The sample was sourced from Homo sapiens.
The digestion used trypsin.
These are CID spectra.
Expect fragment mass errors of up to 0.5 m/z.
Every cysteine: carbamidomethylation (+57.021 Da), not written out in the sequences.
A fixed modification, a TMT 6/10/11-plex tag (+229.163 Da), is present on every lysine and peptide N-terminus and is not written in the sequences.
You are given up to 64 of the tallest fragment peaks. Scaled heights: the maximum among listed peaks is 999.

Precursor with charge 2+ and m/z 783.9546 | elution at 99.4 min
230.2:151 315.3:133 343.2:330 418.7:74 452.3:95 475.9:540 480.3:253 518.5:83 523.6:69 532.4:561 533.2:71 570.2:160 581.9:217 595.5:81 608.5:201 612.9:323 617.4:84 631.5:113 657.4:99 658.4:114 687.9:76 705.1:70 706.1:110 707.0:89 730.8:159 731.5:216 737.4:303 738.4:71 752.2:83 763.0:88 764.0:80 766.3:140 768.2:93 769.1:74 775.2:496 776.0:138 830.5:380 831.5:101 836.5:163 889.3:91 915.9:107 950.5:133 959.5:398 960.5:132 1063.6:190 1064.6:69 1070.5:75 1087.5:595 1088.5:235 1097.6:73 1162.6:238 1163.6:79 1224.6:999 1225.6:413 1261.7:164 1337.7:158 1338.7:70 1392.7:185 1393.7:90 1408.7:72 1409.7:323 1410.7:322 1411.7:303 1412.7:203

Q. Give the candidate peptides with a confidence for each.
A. LHQEVNLVVMR 99%

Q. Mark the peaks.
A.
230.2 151 ?
315.3 133 a1
343.2 330 b1
418.7 74 b5++
452.3 95 a2
475.9 540 b6++
480.3 253 b2 or y8++
518.5 83 ?
523.6 69 ?
532.4 561 b7++
533.2 71 ?
570.2 160 ?
581.9 217 b8++
595.5 81 ?
608.5 201 b3
612.9 323 y10++
617.4 84 y5
631.5 113 b9++
657.4 99 ?
658.4 114 ?
687.9 76 b10-H2O++
705.1 70 ?
706.1 110 ?
707.0 89 ?
730.8 159 ?
731.5 216 y6
737.4 303 b4
738.4 71 b4 iso1
752.2 83 ?
763.0 88 ?
764.0 80 ?
766.3 140 ?
768.2 93 ?
769.1 74 ?
775.2 496 p-H2O++
776.0 138 ?
830.5 380 y7
831.5 101 y7 iso1
836.5 163 b5
889.3 91 ?
915.9 107 ?
950.5 133 b6
959.5 398 y8
960.5 132 y8 iso1
1063.6 190 b7
1064.6 69 b7 iso1
1070.5 75 y9-NH3
1087.5 595 y9
1088.5 235 y9 iso1
1097.6 73 ?
1162.6 238 b8
1163.6 79 b8 iso1
1224.6 999 y10
1225.6 413 y10 iso1
1261.7 164 b9
1337.7 158 ?
1338.7 70 ?
1392.7 185 b10
1393.7 90 b10 iso1
1408.7 72 ?
1409.7 323 ?
1410.7 322 ?
1411.7 303 ?
1412.7 203 ?

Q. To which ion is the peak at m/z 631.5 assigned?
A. The peak at m/z 631.5 comes from b9++, that is, the first 9 residues (LHQEVNLVV), charge 2+.

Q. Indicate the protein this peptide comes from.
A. T-cell surface glycoprotein CD4 (CD4, P01730), residues 308 to 318.

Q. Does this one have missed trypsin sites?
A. No site was missed.

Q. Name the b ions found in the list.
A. b1, b3, b4, b5, b6, b7, b8, b9 and b10.